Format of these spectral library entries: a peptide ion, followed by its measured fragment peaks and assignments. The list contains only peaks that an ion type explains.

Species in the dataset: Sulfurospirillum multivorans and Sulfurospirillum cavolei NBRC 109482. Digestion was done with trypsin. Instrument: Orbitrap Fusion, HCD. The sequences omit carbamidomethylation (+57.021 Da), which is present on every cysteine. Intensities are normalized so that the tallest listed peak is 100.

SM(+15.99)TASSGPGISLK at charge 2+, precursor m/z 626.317
129.102 19 y(1)-H2O
130.086 9 y(1)-NH3
145.097 5 internal TA-CO
147.113 24 y(1)
155.082 2 internal GP
171.076 13 b(2)-CH4SO
173.092 6 internal TA
235.075 75 b(2)
249.090 3 internal M(+15.99)T
258.145 5 internal GIS
260.197 8 y(2)
272.124 13 b(3)-CH4SO
299.135 3 internal SGPG
318.112 27 b(3)-H2O
336.122 28 b(3)
347.229 39 y(3)
389.149 22 b(4)-H2O
407.160 6 b(4)
460.313 4 y(4)
476.181 4 b(5)-H2O
500.278 20 y(11)-H2O²⁺
573.796 5 y(12)-H2O²⁺
594.318 15 prec-CH4SO²⁺
614.388 25 y(6)
617.312 11 prec-H2O²⁺
617.797 9 prec-NH3²⁺
671.410 40 y(7)
758.442 43 y(8)
827.464 5 y(9)-H2O
845.474 97 y(9)
898.502 4 y(10)-H2O
916.511 55 y(10)
999.548 15 y(11)-H2O
1017.559 100 y(11)
Conf.: 99%

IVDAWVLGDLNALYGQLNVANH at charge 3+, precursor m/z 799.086
110.071 8 immonium H
136.076 67 immonium Y
156.077 29 y(1)
158.092 5 internal NA-CO
159.092 15 immonium W
185.165 36 a(2)
186.087 13 internal NA
201.123 5 internal DL-CO
213.160 26 b(2)
214.119 5 internal NV
221.092 5 internal YG
228.134 13 internal LN
229.118 4 internal DL
252.109 7 y(2)-H2O
253.093 5 y(2)-NH3
258.124 11 internal AW
270.120 30 y(2)
285.156 4 internal NVA
286.140 17 internal VDA
286.154 6 internal WV
299.171 14 internal LNA
324.130 6 y(3)-NH3
328.187 28 b(3)
341.157 46 y(3)
349.151 12 internal YGQ
357.192 7 internal AWV
371.229 8 a(4)
373.151 23 internal DAW
385.208 7 internal VLGD
399.201 4 internal NVAN
399.224 27 b(4)
400.183 9 internal GDLN
440.225 21 y(4)
462.234 5 internal NALY
470.277 4 internal AWVL
472.220 33 internal VDAW
508.251 6 y(9)²⁺
537.242 7 y(5)-NH3
554.269 44 y(5)
557.309 15 a(5)
585.304 45 b(5)
656.377 6 a(6)
667.353 37 y(6)
684.373 41 b(6)
778.384 8 y(7)-NH3
795.413 10 y(7)
797.457 16 b(7)
835.406 19 y(8)-NH3
852.433 100 y(8)
969.505 17 b(9)
998.470 15 y(9)-NH3
1015.497 84 y(9)
1082.591 9 b(10)
1128.580 21 y(10)
1196.632 4 b(11)
1197.636 5 b(11)+i
1199.619 6 y(11)
1267.670 25 b(12)
1313.662 7 y(12)
Conf.: 99%

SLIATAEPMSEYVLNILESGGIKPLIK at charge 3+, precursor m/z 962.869
129.102 11 y(1)-H2O
130.086 5 y(1)-NH3
136.076 9 immonium Y
147.113 9 y(1)
157.134 4 internal IA-CO
173.092 10 internal AT
173.128 38 a(2)
185.128 9 internal IA
199.180 8 internal LI-CO
200.139 4 internal LN-CO
201.087 8 internal AE
201.123 68 b(2)
211.144 4 internal PL
227.175 8 internal LI
228.134 5 internal LN
260.197 5 y(2)
268.165 8 internal IAT-H2O
286.176 4 internal IAT
296.196 5 b(3)-H2O
302.134 5 internal TAE
314.207 46 b(3)
316.132 5 internal PMS
357.250 5 a(4)
367.234 6 b(4)-H2O
373.172 8 internal ATAE
385.244 16 b(4)
445.175 9 internal EPMS
452.324 4 y(4)-H2O
458.298 4 a(5)
468.282 13 b(5)-H2O
470.334 43 y(4)
486.292 7 b(5)
539.319 12 b(6)-H2O
598.429 15 y(5)
608.239 10 internal PMSEY
668.362 9 b(7)-H2O
707.307 17 internal PMSEYV
768.534 6 y(7)
825.556 13 y(8)
879.033 7 y(16)²⁺
912.589 18 y(9)
987.072 10 y(18)²⁺
1041.631 22 y(10)
1092.111 5 y(20)-H2O²⁺
1092.611 10 y(20)-NH3²⁺
1101.116 100 y(20)²⁺
1154.714 35 y(11)
1156.631 9 y(21)-H2O²⁺
1165.637 14 y(21)²⁺
1201.156 22 y(22)²⁺
1251.681 18 y(23)²⁺
1267.800 11 y(12)
1287.198 18 y(24)²⁺
1381.842 27 y(13)
1494.927 21 y(14)
1593.994 9 y(15)
1757.051 4 y(16)
Conf.: 99%

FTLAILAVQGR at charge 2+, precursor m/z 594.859
120.081 64 immonium F
143.118 5 internal AV-CO
157.134 9 internal LA-CO
158.092 3 y(1)-NH3
171.113 5 internal AV
175.119 12 y(1)
185.129 10 internal LA
187.144 12 internal TL-CO
197.128 7 internal TL-H2O
199.180 14 internal IL-CO
200.139 3 internal VQ-CO
215.139 14 internal TL
221.128 21 a(2)
227.176 8 internal IL
228.134 3 internal VQ
231.113 25 b(2)-H2O
232.140 6 y(2)
249.123 25 b(2)
268.166 4 internal TLA-H2O
286.176 11 internal TLA
298.213 7 internal LAI
343.172 3 y(3)-NH3
344.197 35 b(3)-H2O
360.199 10 y(3)
362.207 12 b(3)
399.260 4 internal TLAI
405.249 6 a(4)
415.234 7 b(4)-H2O
433.245 23 b(4)
459.269 21 y(4)
518.333 3 a(5)
528.318 6 b(5)-H2O
530.305 63 y(5)
546.330 6 b(5)
643.389 100 y(6)
756.474 67 y(7)
827.511 60 y(8)
940.595 38 y(9)
1041.642 5 y(10)
Conf.: 99%

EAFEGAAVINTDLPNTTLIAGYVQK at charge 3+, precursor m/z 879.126
120.081 35 immonium F
129.102 13 y(1)-H2O
130.086 8 y(1)-NH3
136.076 16 immonium Y
147.113 18 y(1)
173.092 9 a(2)
185.165 10 internal VI-CO
187.071 10 internal EG
198.087 7 internal NT-H2O
201.087 26 b(2)
212.103 44 internal PN
213.160 21 internal VI
216.098 27 internal NT
217.082 8 internal TD
228.134 22 internal IN
257.161 16 y(2)-H2O
258.108 21 internal EGA
258.145 23 y(2)-NH3
275.171 26 y(2)
277.118 23 internal FE
292.129 7 internal AGY
295.140 16 internal PNT-H2O
299.172 10 internal GAAV
313.114 8 internal NTD-H2O
313.151 28 internal PNT
329.146 11 internal EGAA
330.145 13 b(3)-H2O
331.125 22 internal NTD
334.140 15 internal FEG
348.156 14 b(3)
374.240 30 y(3)
391.198 10 internal YVQ
405.177 7 internal AFEG
414.198 10 internal PNTT
444.209 26 internal INTD
448.219 7 internal GYVQ
477.199 11 b(4)
516.210 14 b(5)-H2O
527.283 12 internal PNTTL
537.304 18 y(4)
587.247 26 b(6)-H2O
594.325 78 y(5)
605.258 23 b(6)
640.367 12 internal PNTTLI
643.860 22 y(12)-H2O²⁺
648.301 7 a(7)
652.865 40 y(12)²⁺
658.284 29 b(7)-H2O
665.363 100 y(6)
676.295 53 b(7)
709.409 7 y(13)²⁺
747.369 9 a(8)
757.352 20 b(8)-H2O
775.363 68 b(8)
778.447 89 y(7)
870.437 8 b(9)-H2O
888.448 28 b(9)
891.531 47 y(8)
992.578 38 y(9)
1002.490 6 b(10)
1093.626 27 y(10)
1207.670 17 y(11)
1218.565 17 b(12)
1286.711 17 y(12)-H2O
1304.723 100 y(12)
1331.649 12 b(13)
Conf.: 99%